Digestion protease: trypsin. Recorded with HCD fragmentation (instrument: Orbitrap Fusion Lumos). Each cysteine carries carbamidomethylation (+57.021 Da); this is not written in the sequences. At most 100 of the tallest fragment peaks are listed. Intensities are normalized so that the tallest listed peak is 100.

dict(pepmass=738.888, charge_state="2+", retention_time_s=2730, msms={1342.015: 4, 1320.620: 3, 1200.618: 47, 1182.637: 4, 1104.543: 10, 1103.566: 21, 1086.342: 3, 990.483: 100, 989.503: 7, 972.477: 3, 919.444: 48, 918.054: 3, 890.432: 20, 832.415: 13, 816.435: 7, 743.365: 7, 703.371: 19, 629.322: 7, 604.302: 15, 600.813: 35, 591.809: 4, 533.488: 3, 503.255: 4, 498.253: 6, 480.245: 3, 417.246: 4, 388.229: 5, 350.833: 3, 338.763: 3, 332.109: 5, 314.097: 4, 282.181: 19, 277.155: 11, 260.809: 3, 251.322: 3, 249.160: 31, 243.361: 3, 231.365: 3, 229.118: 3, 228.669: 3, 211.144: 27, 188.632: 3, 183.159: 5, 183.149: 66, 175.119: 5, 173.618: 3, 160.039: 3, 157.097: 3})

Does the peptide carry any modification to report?
No, nothing to report.

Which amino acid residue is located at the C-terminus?
Arginine, R.

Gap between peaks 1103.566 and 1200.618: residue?
The distance between the peaks is 97.052, which fits the residue mass of proline (P), 97.053.

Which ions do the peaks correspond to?
175.119 y1; 388.229 y3; 503.255 y4; 604.302 y5; 703.371 y6; 832.415 y7; 919.444 y8; 990.483 y9; 1103.566 y10; 1200.618 y11; 600.813 y11++; 277.155 b2; 972.477 y9-H2O; 591.809 y11-H2O++; 249.160 a2; 183.149 internal-LP-CO; 211.144 internal-LP; 229.118 internal-EV; 282.181 internal-PIA; 498.253 internal-PIASE

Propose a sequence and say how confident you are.
YLPIASEVTDVNR
Probability: 0.99